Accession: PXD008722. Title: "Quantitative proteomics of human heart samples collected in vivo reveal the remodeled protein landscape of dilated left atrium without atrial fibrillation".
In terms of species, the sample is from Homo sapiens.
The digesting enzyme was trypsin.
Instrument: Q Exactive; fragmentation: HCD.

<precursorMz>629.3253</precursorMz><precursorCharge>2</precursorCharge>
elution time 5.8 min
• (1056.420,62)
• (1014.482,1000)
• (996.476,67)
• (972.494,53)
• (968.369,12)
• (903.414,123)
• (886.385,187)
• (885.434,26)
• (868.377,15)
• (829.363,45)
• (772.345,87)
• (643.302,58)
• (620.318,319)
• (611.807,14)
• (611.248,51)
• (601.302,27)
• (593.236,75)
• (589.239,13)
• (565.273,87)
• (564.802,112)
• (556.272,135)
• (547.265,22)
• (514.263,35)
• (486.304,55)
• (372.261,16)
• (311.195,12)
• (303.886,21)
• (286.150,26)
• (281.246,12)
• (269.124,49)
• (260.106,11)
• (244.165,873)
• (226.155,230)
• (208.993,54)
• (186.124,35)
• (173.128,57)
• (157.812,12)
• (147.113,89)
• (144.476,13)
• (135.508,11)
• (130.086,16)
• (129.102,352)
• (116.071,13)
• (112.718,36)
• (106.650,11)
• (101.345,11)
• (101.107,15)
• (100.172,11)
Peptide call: ERVEEEGGKPK, probability 99%
Modified residues: none
Molecular formula: C52H88N16O20
Precursor error: -0.0 ppm
Explained intensity: 83%
From protein: Myosin light chain kinase 3 (MYLK3, Q32MK0)
Residues: 162-172
Peak labels: 1014.482 -> b9, 244.165 -> y2, 129.102 -> y1-18, 620.318 -> p-18(2+), 226.155 -> y2-18, 886.385 -> b8, 556.272 -> b10(2+), 564.802 -> y10(2+), 147.113 -> y1, 772.345 -> b6, 996.476 -> b9-18, 643.302 -> b5, 486.304 -> y5, 972.494 -> y9, 269.124 -> b2-17, 829.363 -> b7, 514.263 -> b4, 186.124 -> int(GK), 286.150 -> b2, 547.265 -> b10-18(2+), 372.261 -> y3, 130.086 -> y1-17, 868.377 -> b8-18, 101.107 -> imm K